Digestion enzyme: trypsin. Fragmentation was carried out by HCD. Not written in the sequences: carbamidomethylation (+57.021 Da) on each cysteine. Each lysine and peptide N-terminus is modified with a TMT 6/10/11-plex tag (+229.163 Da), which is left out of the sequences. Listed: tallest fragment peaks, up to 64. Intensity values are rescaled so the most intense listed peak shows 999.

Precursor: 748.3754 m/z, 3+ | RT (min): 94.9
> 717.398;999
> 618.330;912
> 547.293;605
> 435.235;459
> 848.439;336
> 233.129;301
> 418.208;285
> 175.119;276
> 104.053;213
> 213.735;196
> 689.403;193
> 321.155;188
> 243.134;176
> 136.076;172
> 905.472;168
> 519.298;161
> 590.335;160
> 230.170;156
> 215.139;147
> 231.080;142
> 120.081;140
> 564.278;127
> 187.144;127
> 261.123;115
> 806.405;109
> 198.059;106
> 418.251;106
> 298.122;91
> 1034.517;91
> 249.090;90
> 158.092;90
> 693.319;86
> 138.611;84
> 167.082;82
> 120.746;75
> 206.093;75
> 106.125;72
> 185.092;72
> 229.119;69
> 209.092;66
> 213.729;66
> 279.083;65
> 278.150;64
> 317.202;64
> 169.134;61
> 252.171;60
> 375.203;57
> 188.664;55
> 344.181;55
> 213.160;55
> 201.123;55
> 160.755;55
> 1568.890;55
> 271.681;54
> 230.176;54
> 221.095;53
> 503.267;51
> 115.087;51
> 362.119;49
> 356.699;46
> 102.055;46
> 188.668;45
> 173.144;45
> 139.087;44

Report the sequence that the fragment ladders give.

Precursor (3+) at m/z 748.3754: neutral mass 2242.104 Da.

With water plus a proton (19.018) as the starting point, the y ladder from the C-terminus reads:
y1 175.119: +156.101 = R
y3 435.235: +260.116 = a gap (could be L/I + M(+15.99), or P + Y, in either order)
y4 564.278: +129.043 = E
y5 693.319: +129.041 = E
y6 806.405: +113.086 = L/I
y7 905.472: +99.067 = V
y8 1034.517: +129.045 = E
Beyond the last y ion, up to the whole peptide (MH+): 1208.59 = unidentified residues

The b ions, taken from the N-terminus, build up from a proton (1.007):
b1 317.202: +316.195 = S with the terminal +229.16
b2 418.251: +101.049 = T
b3 547.293: +129.042 = E
b4 618.330: +71.037 = A
b5 717.398: +99.068 = V
b6 848.439: +131.041 = M

Between the cleavages of b 848.439 and y 1034.517, by the precursor mass: 361.16 = unidentified residues

Result: STEAVM{361.16}EVLEE{260.116}R, incomplete where a mass is shown. Read L as L or I.

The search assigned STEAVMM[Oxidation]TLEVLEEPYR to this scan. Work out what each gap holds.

Gap 361.16 -> M[Oxidation]TL (361.167)
Gap 260.116 -> PY (260.116)
Its calculated mass is 2242.106 Da, and the precursor gives 2242.104.

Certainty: 0.98
Annotated peaks: imm(E) = 102.06; imm(M) = 104.05; imm(Y) = 136.08; y_1-NH3 = 158.09; y_1 = 175.12; TL-CO internal = 187.14; EV-CO internal = 201.12; VL internal = 213.16; TL internal = 215.14; M[Oxidation]T-CO internal = 221.10; EV internal = 229.12; cleaved tag = 230.17; M[Oxidation]T-H2O internal = 231.08; PY-CO internal = 233.13; LE internal = 243.13; M[Oxidation]T internal = 249.09; PY internal = 261.12; MM[Oxidation] internal = 279.08; b_1 = 317.20; y_2-NH3 = 321.16; TLE internal = 344.18; y_3-NH3 = 418.21; b_2 = 418.25; y_3 = 435.24; a_3 = 519.30; b_3 = 547.29; y_4 = 564.28; a_4 = 590.34; b_4 = 618.33; a_5 = 689.40; y_5 = 693.32; b_5 = 717.40; y_6 = 806.41; b_6 = 848.44; y_7 = 905.47; y_8 = 1034.52